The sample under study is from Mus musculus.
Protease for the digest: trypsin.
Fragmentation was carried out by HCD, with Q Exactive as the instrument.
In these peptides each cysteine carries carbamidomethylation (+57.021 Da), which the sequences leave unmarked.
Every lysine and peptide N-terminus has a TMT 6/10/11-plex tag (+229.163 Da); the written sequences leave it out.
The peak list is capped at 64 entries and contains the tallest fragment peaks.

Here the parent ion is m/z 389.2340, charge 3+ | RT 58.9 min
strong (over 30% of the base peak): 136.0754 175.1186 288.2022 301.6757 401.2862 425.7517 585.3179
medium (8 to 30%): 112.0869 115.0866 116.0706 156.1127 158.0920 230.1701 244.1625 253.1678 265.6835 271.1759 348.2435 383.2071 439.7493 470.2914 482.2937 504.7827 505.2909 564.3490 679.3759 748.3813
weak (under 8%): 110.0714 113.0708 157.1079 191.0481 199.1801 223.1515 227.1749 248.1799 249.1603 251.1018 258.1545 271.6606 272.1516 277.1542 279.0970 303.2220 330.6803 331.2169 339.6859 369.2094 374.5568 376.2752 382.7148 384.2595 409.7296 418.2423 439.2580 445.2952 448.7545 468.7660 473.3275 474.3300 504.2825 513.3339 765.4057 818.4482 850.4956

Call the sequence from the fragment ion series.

For precursor m/z 389.2340 and charge 3+: neutral mass 1164.680 Da.

Stepping through the y ions from the C-terminus, beginning from water plus a proton (19.018):
y1 175.1186: +156.1008 = R
y2 288.2022: +113.0836 = L/I
y3 401.2862: +113.0840 = L/I
y4 564.3490: +163.0628 = Y
y5 679.3759: +115.0269 = D
Going from the last y ion to the whole peptide (MH+): 486.31 = a gap, perhaps R + T, after taking off the terminal +229.16

Beginning at a proton (1.007), read the b ions from the N-terminus:
b1 331.2169: +330.2096 = T with the terminal +229.16
b? 765.4057: +434.1888 = a stretch that the mass alone does not identify
Taking water and the last b ion from MH+ leaves 382.27 = a stretch that the mass alone does not identify

Given the precursor mass, the b ion at 331.2169 and the y ion at 679.3759 break bonds that are 156.10 apart: R

TRDYLIR, calculated mass 1164.682 Da, is the peptide that was matched. The ladders do not distinguish L from I.

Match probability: 99%
Ions assigned: immonium R-NH3 = 112.0869; immonium Y = 136.0754; y1-H2O+ = 157.1079; y1-NH3+ = 158.0920; y1+ = 175.1186; int LI-CO = 199.1801; int LI = 227.1749; cleaved tag = 230.1701; b2++ = 244.1625; int YL-CO = 249.1603; int DY-CO = 251.1018; y2-NH3+ = 271.1759; int YL = 277.1542; int DY = 279.0970; y2+ = 288.2022; b3++ = 301.6757; a1+ = 303.2220; b1+ = 331.2169; b4++ = 383.2071; y3-NH3+ = 384.2595; y3+ = 401.2862; y6-NH3++ = 409.7296; y6++ = 418.2423; b5++ = 439.7493; b2-NH3+ = 470.2914; y4+ = 564.3490; b3-NH3+ = 585.3179; y5+ = 679.3759; b4-NH3+ = 748.3813; b4+ = 765.4057; y6-NH3+ = 818.4482